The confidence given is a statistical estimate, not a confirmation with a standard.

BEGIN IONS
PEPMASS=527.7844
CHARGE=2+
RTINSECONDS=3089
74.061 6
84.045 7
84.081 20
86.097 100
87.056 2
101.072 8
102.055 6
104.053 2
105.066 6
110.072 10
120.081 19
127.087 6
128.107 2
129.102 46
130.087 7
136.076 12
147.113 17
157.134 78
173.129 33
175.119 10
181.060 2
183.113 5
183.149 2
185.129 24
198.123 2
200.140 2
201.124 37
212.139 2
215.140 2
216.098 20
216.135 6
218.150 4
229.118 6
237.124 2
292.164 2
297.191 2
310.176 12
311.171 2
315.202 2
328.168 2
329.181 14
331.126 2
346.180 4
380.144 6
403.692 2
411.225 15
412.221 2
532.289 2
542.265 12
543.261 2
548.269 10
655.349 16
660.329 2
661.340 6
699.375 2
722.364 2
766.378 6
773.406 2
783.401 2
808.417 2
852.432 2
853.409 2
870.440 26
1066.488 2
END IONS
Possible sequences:
#1 ALSQLMTYK (confidence 99%)
Formula: C47H79N11O14S
Calculated mass: 1053.5529 Da
Explained intensity: 79%
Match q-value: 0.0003
Protein match: glutamate dehydrogenase [NAD(P)(+)] (DPMN_024306, A0A9D4LPJ0)
Protein positions: 148-156
Ions assigned:
74.061  T immonium
84.045  Q-NH3 immonium
84.081  K-NH3 immonium
86.097  L/I immonium
101.072  Q immonium
104.053  M immonium
129.102  y1-H2O
130.087  y1-NH3
136.076  Y immonium
147.113  y1
157.134  a2
173.129  int(LS-CO)
183.113  int(LS-H2O)
185.129  b2
201.124  int(LS)
216.098  int(SQ)
292.164  y2-H2O
310.176  y2
311.171  int(LSQ-H2O)
328.168  int(LMT-H2O)
329.181  int(LSQ)
346.180  int(LMT)
411.225  y3
542.265  y4
655.349  y5
766.378  y6-NH3
783.401  y6
852.432  y7-H2O
853.409  y7-NH3
870.440  y7

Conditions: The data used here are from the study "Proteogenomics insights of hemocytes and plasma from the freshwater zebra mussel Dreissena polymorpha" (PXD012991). Species sampled: Dreissena polymorpha. The protein sample was treated with trypsin for digestion. Tandem mass spectra were obtained on Q Exactive.